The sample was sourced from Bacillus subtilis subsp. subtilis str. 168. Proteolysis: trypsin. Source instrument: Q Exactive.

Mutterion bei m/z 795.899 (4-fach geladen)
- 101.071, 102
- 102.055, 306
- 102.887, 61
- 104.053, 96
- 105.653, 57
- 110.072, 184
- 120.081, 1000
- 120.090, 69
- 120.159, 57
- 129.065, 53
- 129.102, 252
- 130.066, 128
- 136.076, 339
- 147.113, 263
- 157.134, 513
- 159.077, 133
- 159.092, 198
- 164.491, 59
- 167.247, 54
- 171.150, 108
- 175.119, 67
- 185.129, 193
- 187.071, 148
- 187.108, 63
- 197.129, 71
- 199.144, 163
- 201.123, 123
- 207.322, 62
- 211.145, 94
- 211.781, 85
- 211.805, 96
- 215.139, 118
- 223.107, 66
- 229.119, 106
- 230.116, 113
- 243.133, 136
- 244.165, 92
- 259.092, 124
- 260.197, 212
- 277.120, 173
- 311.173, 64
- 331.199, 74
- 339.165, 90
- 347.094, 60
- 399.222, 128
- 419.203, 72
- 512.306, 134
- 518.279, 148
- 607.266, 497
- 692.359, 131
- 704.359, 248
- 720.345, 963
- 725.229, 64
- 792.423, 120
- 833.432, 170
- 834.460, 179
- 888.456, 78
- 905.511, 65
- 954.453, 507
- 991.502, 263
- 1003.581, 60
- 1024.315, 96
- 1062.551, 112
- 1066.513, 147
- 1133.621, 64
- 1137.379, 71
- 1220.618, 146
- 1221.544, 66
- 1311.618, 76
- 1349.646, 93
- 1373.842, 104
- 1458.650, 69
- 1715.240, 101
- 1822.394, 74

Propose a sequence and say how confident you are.
RFDGMIITGAPIEHLAFEEVSYWEELK, almost certain

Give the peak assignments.
m/z 120.081: immonium F
m/z 720.345: b6
m/z 157.134: int LA-CO
m/z 954.453: y7
m/z 607.266: b5
m/z 136.076: immonium Y
m/z 102.055: immonium E
m/z 147.113: y1
m/z 991.502: b9
m/z 129.102: y1-H2O
m/z 704.359: y5
m/z 260.197: y2
m/z 159.092: immonium W
m/z 185.129: int LA
m/z 110.072: immonium H
m/z 277.120: int FE
m/z 833.432: b7
m/z 518.279: y4
m/z 243.133: int IE
m/z 159.077: int TG
m/z 692.359: b13-H2O++
m/z 259.092: int EE
m/z 201.123: int EV-CO
m/z 215.139: int IT
m/z 1062.551: b10
m/z 229.119: int EV
m/z 101.071: int GA-CO
m/z 104.053: immonium M
m/z 211.145: int PI
m/z 1311.618: y10
m/z 419.203: b3
m/z 197.129: int IT-H2O
m/z 187.108: int VS
m/z 129.065: int GA

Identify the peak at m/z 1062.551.
The peak at m/z 1062.551 is b10: the first 10 residues (RFDGMIITGA), charge 1+.

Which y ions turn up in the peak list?
y1, y2, y4, y5, y7 and y10.

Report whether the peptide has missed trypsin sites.
The number of missed sites is 1: after R1.

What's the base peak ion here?
The ion immonium F accounts for m/z 120.081: the immonium ion of phenylalanine.